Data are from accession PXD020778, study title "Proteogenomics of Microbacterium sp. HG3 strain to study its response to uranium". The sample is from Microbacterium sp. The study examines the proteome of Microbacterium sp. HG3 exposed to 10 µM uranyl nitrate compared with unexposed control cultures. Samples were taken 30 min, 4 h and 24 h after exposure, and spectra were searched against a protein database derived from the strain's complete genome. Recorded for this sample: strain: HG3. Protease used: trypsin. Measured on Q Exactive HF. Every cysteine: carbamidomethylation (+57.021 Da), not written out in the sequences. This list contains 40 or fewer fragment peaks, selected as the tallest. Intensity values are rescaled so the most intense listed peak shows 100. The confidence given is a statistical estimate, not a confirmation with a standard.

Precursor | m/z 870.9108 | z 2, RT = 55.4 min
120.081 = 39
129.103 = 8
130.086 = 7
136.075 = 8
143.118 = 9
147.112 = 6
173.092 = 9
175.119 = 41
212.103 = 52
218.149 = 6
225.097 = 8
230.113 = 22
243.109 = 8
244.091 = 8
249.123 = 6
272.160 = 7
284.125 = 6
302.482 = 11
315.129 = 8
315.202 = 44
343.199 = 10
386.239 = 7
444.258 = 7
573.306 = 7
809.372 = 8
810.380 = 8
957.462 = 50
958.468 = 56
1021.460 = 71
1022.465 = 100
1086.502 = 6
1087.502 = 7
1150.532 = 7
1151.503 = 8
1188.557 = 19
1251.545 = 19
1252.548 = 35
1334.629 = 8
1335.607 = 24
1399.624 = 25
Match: ATGLFTEPDASETM[Oxidation]VR
Match confidence: 90%
PTMs: oxidation on M14
Calculated monoisotopic mass: 1739.8036 Da
Precursor mass error: +2.0 ppm
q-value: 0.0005
Measured neutral mass: 1739.807 Da
Fragment matches:
- immonium F, 120.081
- b2, 173.092
- y1, 175.119
- b3-H2O, 212.103
- b3, 230.113
- internal-TGL, 272.160
- internal-PDA, 284.125
- a4, 315.202
- b4, 343.199
- b6-H2O, 573.306
- y7, 809.372
- y7 iso1, 810.380
- y9-CH4SO, 957.462
- y9-CH4SO iso1, 958.468
- y9, 1021.460
- y10-CH4SO, 1086.502
- y10-CH4SO iso1, 1087.502
- y11, 1251.545